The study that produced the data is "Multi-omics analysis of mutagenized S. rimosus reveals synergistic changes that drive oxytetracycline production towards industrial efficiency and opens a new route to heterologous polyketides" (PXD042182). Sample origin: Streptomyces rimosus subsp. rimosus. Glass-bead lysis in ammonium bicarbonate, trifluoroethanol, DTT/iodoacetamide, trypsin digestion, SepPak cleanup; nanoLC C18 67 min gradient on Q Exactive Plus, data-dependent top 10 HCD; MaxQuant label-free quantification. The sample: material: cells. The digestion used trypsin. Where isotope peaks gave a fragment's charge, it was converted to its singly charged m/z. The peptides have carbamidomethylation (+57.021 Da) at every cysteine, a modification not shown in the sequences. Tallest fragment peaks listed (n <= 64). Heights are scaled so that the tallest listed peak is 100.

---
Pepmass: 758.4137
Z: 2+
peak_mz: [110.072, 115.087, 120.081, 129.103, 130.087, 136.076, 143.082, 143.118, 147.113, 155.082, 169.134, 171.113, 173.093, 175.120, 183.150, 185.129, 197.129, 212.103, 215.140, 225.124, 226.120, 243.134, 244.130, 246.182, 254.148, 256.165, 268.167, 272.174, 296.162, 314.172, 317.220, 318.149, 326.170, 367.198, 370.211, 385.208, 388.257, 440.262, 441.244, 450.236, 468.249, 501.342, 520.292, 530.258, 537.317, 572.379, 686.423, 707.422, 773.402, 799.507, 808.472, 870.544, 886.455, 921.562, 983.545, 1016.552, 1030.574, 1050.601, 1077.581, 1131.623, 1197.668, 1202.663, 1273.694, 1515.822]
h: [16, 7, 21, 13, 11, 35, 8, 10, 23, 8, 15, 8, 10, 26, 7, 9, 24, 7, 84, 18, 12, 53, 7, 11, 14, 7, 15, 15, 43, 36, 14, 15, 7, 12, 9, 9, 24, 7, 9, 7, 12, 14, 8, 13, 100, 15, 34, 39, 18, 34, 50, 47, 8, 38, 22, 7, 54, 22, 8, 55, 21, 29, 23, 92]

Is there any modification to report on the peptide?
None to report.

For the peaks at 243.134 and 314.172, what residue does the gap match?
A gap of 71.038 fits alanine (A), residue mass 71.037.

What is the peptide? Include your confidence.
#1 ELAATCALNALAAVK	confident, 99%

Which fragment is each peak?
115.087 [int AA-CO]; 129.103 [y1-H2O]; 130.087 [y1-NH3]; 143.082 [int AA]; 143.118 [int AV-CO]; 147.113 [y1]; 155.082 [int AT-H2O]; 171.113 [int AV]; 173.093 [int AT]; 185.129 [int LA]; 215.140 [a2]; 225.124 [b2-H2O]; 226.120 [int AAT-H2O]; 243.134 [b2]; 244.130 [int AAT]; 246.182 [y2]; 256.165 [int LAA]; 296.162 [b3-H2O]; 314.172 [b3]; 317.220 [y3]; 367.198 [b4-H2O]; 370.211 [int ALNA]; 385.208 [b4]; 388.257 [y4]; 468.249 [b5-H2O]; 501.342 [y5]; 572.379 [y6]; 686.423 [y7]; 799.507 [y8]; 870.544 [y9]; 1030.574 [y10]; 1131.623 [y11]; 1202.663 [y12]; 1273.694 [y13]; 1515.822 [precursor]